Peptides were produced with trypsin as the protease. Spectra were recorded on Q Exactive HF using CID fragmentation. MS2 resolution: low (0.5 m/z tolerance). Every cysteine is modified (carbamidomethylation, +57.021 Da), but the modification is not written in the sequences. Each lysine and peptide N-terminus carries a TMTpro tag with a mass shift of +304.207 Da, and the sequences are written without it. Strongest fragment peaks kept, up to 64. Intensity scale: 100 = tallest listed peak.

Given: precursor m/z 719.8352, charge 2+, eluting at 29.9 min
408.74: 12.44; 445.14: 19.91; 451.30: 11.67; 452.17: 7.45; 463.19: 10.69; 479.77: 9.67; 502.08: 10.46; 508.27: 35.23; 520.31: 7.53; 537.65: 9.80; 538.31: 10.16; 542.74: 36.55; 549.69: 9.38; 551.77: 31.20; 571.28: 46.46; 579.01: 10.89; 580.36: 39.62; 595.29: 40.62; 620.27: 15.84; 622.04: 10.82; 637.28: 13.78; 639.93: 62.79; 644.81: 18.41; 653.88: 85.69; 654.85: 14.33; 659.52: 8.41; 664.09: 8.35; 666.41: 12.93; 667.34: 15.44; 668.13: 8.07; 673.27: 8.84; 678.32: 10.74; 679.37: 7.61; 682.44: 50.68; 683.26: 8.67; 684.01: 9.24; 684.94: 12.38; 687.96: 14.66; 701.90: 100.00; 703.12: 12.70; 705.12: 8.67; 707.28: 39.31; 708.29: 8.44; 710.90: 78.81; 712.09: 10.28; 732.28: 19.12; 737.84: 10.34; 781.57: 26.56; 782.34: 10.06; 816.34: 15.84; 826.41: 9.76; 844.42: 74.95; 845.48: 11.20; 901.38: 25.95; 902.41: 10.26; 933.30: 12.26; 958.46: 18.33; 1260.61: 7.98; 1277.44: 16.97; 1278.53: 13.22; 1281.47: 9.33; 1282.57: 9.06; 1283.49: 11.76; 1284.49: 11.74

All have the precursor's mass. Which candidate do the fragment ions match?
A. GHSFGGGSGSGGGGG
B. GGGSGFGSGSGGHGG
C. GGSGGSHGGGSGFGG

C.

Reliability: confident
Annotated peaks: 463.19 (y6-H2O) | 508.27 (b10++) | 520.31 (y7-H2O) | 538.31 (y7) | 551.77 (b11++) | 580.36 (b12++) | 595.29 (y8) | 620.27 (b5) | 653.88 (b13++) | 682.44 (b14++) | 707.28 (b6) | 708.29 (b6 isotope) | 710.90 (prec-H2O++) | 732.28 (y9) | 826.41 (b7-H2O) | 844.42 (b7) | 845.48 (b7 isotope) | 901.38 (b8) | 902.41 (b8 isotope) | 933.30 (y12) | 958.46 (b9)